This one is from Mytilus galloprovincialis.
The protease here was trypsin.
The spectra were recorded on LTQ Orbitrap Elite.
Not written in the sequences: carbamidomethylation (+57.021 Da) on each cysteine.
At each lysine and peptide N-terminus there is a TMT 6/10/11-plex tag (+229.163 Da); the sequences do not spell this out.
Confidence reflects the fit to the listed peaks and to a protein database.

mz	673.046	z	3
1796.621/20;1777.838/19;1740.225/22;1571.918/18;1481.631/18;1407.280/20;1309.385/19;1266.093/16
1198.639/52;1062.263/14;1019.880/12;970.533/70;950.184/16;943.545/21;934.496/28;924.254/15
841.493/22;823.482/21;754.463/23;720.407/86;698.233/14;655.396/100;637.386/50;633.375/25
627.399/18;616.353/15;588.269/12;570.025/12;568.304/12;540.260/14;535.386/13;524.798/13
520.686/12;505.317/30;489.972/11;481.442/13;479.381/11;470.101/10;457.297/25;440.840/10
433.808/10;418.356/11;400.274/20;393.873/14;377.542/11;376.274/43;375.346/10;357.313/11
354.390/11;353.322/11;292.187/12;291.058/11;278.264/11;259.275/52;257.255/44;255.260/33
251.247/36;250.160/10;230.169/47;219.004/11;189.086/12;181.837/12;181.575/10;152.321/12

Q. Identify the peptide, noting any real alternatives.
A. GLGPTVSEIDVSQEK
Confidence: 99%

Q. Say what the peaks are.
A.
376.274  y1
505.317  y2
633.375  y3
720.407  y4
934.496  y6
400.274  b2
457.297  b3
655.396  b5
754.463  b6
841.493  b7
970.533  b8
1198.639  b10
616.353  y3-NH3
637.386  b5-H2O
823.482  b7-H2O
627.399  a5
230.169  tag ion

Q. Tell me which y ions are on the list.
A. y1, y2, y3, y4 and y6.

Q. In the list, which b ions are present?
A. b2, b3, b5, b6, b7, b8 and b10.